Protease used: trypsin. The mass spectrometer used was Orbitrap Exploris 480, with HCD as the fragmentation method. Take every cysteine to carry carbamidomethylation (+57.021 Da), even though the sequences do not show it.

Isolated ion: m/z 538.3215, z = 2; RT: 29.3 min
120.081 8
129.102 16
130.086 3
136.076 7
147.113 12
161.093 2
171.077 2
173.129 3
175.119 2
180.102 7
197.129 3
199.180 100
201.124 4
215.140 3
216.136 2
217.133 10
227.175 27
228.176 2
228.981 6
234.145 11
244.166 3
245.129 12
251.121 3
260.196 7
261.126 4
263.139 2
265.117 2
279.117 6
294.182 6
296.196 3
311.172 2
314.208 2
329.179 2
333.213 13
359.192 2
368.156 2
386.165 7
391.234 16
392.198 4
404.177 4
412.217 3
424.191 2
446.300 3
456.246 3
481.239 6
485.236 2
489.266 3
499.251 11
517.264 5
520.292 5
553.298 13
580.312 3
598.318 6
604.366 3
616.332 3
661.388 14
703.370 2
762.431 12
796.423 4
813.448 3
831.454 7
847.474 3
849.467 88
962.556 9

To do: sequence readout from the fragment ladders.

With m/z 538.3215 and charge 2+, the precursor has a neutral mass of 1074.628 Da.

y series, C-terminal end first, starting from the mass of water plus a proton (19.018):
y1 147.113: +128.095 = K
y2 234.145: +87.032 = S
y3 333.213: +99.068 = V
y4 446.300: +113.087 = L/I
y6 604.366: +158.066 = a gap (could be A + S, or G + T, in either order)
y7 661.388: +57.022 = G
y8 762.431: +101.043 = T
y9 849.467: +87.036 = S
y10 962.556: +113.089 = L/I
From the last y ion to the whole peptide (MH+): 113.08 = L/I

b series, N-terminal residue first, counted from a proton (1.007):
b2 227.175: +226.168 = perhaps L/I + L/I
b3 314.208: +87.033 = S

Together the steps give LLSTG<gap 158.066>LVSK, with each open stretch written as its mass. L is written for L/I.

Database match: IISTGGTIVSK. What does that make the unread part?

158.066: GT, 158.069 by calculation
Whole peptide: calculated 1074.628 Da, measured 1074.628.

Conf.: 99%
Annotated peaks:
147.113  y1 +K
234.145  y2 +S
333.213  y3 +V
446.300  y4 +I
604.366  y6 +GT
661.388  y7 +G
762.431  y8 +T
849.467  y9 +S
962.556  y10 +I
227.175  b2 +II
314.208  b3 +S
129.102  y1-H2O
130.086  y1-NH3
216.136  y2-H2O
831.454  y9-H2O
296.196  b3-H2O
199.180  a2
173.129  int(IS-CO)
197.129  int(TI-H2O)
201.124  int(IS)
215.140  int(TI)
359.192  int(ISTG)
228.176  b2 13C